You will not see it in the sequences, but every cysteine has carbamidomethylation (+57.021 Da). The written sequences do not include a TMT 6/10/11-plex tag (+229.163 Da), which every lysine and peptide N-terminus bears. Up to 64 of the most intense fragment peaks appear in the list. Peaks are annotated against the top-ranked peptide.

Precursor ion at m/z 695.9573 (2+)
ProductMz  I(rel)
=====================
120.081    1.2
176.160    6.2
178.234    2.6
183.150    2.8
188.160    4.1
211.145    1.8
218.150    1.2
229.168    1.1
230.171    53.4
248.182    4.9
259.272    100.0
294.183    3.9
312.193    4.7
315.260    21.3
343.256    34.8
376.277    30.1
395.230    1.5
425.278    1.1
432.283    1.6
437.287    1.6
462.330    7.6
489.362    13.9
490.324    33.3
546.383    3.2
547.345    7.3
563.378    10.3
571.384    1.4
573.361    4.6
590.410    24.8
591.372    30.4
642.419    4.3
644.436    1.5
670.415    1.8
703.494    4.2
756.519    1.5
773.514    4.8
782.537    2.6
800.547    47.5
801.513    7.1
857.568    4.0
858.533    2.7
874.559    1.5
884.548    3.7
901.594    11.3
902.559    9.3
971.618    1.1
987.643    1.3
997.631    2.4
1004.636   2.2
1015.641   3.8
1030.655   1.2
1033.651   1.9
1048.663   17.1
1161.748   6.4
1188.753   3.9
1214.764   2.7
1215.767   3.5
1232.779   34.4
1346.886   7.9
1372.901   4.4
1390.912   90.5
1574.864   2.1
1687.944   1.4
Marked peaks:
- 376.277: y_1 +K
- 489.362: y_2 +I
- 590.410: y_3 +T
- 703.494: y_4 +I
- 800.547: y_5 +P
- 901.594: y_6 +T
- 1048.663: y_7 +F
- 343.256: b_1 +L
- 490.324: b_2 +F
- 591.372: b_3 +T
- 801.513: b_5 +PI
- 902.559: b_6 +T
- 1015.641: b_7 +I
- 782.537: y_5-H2O
- 1030.655: y_7-H2O
- 573.361: b_3-H2O
- 670.415: b_4-H2O
- 884.548: b_6-H2O
- 997.631: b_7-H2O
- 315.260: a_1
- 462.330: a_2
- 563.378: a_3
- 773.514: a_5
- 874.559: a_6
- 987.643: a_7
- 1390.912: precursor
- 183.150: internal-PI-CO
- 211.145: internal-PI
- 294.183: internal-TPI-H2O
- 312.193: internal-TPI
- 425.278: internal-PITI
- 120.081: imm F
- 230.171: cleaved tag
First choice: LFTPITIK - secure, 99%
Chemical formula: C62[13C]8H117N11[15N]2O15; Calculated monoisotopic mass: 1389.9001 Da; Matched intensity: 69%; Bonds covered: 7 of 7; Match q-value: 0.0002; Protein match: NADPH dehydrogenase (namA, P54550); Residues: 5-12; Species: Bacillus subtilis; Observed mass: 1389.900 Da

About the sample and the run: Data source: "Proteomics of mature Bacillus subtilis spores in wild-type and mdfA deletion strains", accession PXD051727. The sample derives from Bacillus subtilis PY79. Sample details: strain: PY79; material: mature spores; extract: high pH reversed-phase peptide fraction; fraction: 8. The digesting enzyme was trypsin. The instrument was Orbitrap Fusion.